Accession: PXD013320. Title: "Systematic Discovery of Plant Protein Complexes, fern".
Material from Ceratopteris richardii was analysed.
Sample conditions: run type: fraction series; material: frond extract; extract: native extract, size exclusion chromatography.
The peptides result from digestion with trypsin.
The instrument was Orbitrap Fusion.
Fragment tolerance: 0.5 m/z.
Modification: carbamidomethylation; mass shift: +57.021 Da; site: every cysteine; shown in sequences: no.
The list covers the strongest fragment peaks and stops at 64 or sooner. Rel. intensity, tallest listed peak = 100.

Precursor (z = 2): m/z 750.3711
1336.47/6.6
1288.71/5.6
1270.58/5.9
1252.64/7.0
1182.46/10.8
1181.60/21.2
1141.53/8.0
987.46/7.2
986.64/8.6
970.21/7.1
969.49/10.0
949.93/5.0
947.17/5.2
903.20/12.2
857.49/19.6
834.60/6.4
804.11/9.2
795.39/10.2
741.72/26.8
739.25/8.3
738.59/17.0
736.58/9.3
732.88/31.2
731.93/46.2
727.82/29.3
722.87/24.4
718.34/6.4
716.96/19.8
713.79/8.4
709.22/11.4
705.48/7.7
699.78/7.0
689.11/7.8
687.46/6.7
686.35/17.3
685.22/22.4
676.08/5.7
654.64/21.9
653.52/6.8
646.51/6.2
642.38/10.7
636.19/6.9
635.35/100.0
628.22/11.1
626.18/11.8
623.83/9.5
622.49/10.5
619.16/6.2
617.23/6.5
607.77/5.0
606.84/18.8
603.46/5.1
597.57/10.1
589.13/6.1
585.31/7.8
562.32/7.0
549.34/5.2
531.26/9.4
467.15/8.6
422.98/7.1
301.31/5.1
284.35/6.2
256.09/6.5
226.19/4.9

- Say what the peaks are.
  y12^2+ (635.35), precursor-H2O^2+ (741.72), b11 (1181.60), y8 (857.49), y11^2+ (606.84), b11 M+1 (1182.46), b9 (969.49), y5 (531.26), y9 (986.64), y13^2+ (699.78), b13-NH3 (1336.47), y3-H2O (301.31)

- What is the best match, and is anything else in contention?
  1. TEGPEEGRLPDATK | 98%

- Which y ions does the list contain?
  y5, y8, y9, y11, y12 and y13.

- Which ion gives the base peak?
  The ion y12^2+ accounts for m/z 635.35: the last 12 residues (GPEEGRLPDATK), charge 2+.